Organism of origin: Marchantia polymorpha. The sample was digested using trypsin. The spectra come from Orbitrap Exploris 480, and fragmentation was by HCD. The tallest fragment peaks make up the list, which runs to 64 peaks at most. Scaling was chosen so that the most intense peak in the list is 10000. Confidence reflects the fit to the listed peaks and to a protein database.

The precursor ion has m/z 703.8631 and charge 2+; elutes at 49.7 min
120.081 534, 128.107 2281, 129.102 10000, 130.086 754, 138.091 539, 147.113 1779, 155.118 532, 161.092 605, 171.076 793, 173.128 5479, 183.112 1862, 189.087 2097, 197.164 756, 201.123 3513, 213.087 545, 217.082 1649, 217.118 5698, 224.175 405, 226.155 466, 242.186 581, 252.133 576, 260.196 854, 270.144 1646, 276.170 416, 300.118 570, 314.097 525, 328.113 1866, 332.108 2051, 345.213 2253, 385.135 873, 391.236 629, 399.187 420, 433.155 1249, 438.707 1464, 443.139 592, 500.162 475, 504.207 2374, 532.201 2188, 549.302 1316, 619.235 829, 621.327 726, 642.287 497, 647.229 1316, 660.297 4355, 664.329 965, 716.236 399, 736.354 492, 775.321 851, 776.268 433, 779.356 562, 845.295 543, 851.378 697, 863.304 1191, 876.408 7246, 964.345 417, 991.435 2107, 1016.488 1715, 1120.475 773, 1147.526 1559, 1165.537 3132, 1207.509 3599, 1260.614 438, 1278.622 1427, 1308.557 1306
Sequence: KLGGTVDDTEMIK [0.99]
Mass error: -0.5 ppm
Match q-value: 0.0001
Residues whose order the peaks leave open: G3-V6, T9-E10
Peak assignments: 129.102 -> y1-H2O+ | 130.086 -> y1-NH3+ | 147.113 -> y1+ | 224.175 -> b2-H2O+ | 242.186 -> b2+ | 260.196 -> y2+ | 391.236 -> y3+ | 621.327 -> y5+ | 736.354 -> y6+ | 851.378 -> y7+ | 1016.488 -> b10+ | 1147.526 -> b11+ | 1165.537 -> y11+ | 1260.614 -> b12+ | 1278.622 -> y12+